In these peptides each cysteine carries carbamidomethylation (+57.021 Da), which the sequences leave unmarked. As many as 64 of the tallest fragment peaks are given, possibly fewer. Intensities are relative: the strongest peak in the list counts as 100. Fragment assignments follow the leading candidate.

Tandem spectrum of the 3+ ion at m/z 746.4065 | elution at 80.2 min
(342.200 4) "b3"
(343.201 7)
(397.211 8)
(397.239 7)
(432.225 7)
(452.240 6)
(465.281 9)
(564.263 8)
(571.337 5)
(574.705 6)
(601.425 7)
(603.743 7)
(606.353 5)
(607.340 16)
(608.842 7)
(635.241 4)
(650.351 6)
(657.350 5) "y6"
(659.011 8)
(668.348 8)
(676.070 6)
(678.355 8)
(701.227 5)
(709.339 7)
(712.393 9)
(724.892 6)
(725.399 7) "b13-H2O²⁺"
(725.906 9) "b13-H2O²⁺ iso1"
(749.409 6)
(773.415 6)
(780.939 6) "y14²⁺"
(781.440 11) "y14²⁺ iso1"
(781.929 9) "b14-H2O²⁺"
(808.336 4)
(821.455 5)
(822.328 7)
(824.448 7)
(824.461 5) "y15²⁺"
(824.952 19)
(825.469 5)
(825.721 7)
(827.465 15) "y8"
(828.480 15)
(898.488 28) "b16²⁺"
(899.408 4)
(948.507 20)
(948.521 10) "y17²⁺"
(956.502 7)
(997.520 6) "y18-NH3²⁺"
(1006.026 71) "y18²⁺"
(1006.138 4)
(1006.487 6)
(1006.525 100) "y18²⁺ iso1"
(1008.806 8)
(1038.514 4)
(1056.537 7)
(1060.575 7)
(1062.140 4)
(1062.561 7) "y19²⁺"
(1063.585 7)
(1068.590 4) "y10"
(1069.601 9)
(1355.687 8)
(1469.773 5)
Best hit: LIDTFSLIEHLQGLSQAVPR
ID confidence: probable
Alternative assignments: none found
Bonds covered: 9 of 19

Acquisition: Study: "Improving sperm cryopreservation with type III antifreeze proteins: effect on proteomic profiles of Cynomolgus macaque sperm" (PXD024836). The peptides result from digestion with trypsin. MS instrument: timsTOF Pro.